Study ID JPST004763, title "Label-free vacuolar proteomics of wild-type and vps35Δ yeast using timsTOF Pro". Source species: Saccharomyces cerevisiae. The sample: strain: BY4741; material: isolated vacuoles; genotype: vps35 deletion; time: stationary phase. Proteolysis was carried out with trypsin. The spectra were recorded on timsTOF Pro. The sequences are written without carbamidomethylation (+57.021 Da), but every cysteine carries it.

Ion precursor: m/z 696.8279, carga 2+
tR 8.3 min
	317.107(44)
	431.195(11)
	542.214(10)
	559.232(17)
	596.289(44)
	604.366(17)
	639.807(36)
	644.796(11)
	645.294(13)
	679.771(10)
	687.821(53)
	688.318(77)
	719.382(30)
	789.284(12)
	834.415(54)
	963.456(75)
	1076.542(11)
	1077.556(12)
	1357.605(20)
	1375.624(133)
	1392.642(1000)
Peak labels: y5 604.366, y7 834.415, y8 963.456, y9 1076.542, y10 2+ 596.289, y11 2+ 639.807, b3 317.107, b5 559.232, b7 789.284, precursor-H2O 2+ 687.821, precursor 1392.642, precursor-H2O 2+ 13C 688.318
Sequences that fit:
- NSDLEDDESLKK	99%
Modifications: none
Formula: C56H93N15O26
Mass error: -0.3 ppm
Matched intensity: 85%
Backbone bonds with an ion: 6 of 11
Observed mass: 1391.641 Da
Residues the ladder does not order: E8-K12